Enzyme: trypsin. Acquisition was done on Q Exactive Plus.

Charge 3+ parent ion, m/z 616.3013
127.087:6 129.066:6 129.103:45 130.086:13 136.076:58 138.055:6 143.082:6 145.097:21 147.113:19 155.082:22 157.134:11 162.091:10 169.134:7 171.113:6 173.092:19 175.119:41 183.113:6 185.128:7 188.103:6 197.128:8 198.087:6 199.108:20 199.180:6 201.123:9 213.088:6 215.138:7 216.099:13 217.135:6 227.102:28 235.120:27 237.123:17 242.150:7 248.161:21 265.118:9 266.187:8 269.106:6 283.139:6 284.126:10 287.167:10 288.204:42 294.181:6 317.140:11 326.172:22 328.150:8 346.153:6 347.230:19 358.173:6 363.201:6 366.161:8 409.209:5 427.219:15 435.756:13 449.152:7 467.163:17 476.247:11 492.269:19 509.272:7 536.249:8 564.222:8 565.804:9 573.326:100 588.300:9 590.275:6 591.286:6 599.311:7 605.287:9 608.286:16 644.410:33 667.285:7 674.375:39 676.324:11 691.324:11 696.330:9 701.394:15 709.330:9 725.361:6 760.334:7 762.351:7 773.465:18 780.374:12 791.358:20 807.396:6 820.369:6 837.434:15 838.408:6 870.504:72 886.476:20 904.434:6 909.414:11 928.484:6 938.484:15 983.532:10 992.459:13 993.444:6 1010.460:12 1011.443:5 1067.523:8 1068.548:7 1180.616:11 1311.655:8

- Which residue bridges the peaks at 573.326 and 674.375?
  The gap comes to 101.049. The residue that fits is threonine (T), residue mass 101.048.

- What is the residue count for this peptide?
  The peptide is 16 residues long.

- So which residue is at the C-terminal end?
  That is lysine (K).

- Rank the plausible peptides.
  1) ATEPHMLETYTPEVTK | confident, 99%

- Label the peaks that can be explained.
  573.33 y5, 136.08 imm Y, 129.10 y1-18, 674.38 y6, 155.08 b2-18, 326.17 int. PEV, 248.16 y2, 145.10 a2, 791.36 b14-18^2+, 347.23 y3, 173.09 b2, 147.11 y1, 608.29 int. PHMLE, 938.48 y8, 427.22 int. TPEV, 837.43 y7, 992.46 b9-18, 130.09 y1-17, 1010.46 b9, 780.37 b7, 909.41 b8, 1180.62 y10, 287.17 y5^2+, 284.13 b3-18, 1067.52 y9, 328.15 int. TEP, 536.25 b5, 366.16 int. PHM, 1311.66 y11, 667.29 b6

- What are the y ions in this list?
  y1, y2, y3, y5, y6, y7, y8, y9, y10 and y11.